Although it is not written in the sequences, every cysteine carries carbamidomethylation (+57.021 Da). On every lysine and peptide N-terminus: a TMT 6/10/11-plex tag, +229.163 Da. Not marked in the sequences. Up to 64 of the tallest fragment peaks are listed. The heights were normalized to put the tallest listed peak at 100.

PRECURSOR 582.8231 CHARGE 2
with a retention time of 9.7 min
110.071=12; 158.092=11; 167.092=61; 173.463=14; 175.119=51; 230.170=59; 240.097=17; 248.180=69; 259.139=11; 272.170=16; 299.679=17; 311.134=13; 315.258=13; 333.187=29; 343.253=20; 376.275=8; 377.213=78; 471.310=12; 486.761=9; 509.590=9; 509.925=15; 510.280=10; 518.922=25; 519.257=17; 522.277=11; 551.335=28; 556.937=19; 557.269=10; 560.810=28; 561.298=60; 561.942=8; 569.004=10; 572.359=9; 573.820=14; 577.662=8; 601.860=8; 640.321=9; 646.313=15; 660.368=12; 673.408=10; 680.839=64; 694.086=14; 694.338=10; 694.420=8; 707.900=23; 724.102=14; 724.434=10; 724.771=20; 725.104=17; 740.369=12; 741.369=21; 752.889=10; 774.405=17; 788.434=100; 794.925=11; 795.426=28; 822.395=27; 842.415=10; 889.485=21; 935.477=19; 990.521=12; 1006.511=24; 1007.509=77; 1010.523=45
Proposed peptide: LQTTDTTR (99%)
Molecular formula: C45[13C]4H86N13[15N]O18
Share of listed intensity explained: 31%
Bonds covered: 7 of 7
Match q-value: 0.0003
Source protein: Putative mitochondrial carrier protein (CTHT_0052840, G0SDS7)
Location: 283-290
Neutral mass: 1163.632 Da
What each peak is:
110.071=12 n/a; 158.092=11 y1-NH3; 167.092=61 n/a; 173.463=14 n/a; 175.119=51 y1; 230.170=59 cleaved tag; 240.097=17 n/a; 248.180=69 n/a; 259.139=11 y2-NH3; 272.170=16 n/a; 299.679=17 n/a; 311.134=13 n/a; 315.258=13 a1; 333.187=29 n/a; 343.253=20 b1; 376.275=8 n/a; 377.213=78 y3; 471.310=12 b2; 486.761=9 n/a; 509.590=9 n/a; 509.925=15 n/a; 510.280=10 n/a; 518.922=25 n/a; 519.257=17 n/a; 522.277=11 n/a; 551.335=28 n/a; 556.937=19 n/a; 557.269=10 n/a; 560.810=28 n/a; 561.298=60 n/a; 561.942=8 n/a; 569.004=10 n/a; 572.359=9 b3; 573.820=14 precursor-H2O 2+; 577.662=8 n/a; 601.860=8 n/a; 640.321=9 n/a; 646.313=15 n/a; 660.368=12 n/a; 673.408=10 b4; 680.839=64 n/a; 694.086=14 n/a; 694.338=10 y6; 694.420=8 n/a; 707.900=23 n/a; 724.102=14 n/a; 724.434=10 n/a; 724.771=20 n/a; 725.104=17 n/a; 740.369=12 n/a; 741.369=21 n/a; 752.889=10 n/a; 774.405=17 n/a; 788.434=100 b5; 794.925=11 n/a; 795.426=28 n/a; 822.395=27 y7; 842.415=10 n/a; 889.485=21 b6; 935.477=19 n/a; 990.521=12 b7; 1006.511=24 n/a; 1007.509=77 n/a; 1010.523=45 n/a

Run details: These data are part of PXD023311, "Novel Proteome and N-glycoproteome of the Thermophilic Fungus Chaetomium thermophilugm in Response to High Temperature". Derived from Thermochaetoides thermophila. Recorded for this sample: strain: CGMCC 3.17990; material: mycelium; medium: CCM medium; time: 3 days growth; temperature: 30, 50 and 55 °C mixed in one TMT set; fraction: 17. The protein sample was treated with trypsin for digestion. Precursors were fragmented using HCD; instrument: Q Exactive Plus.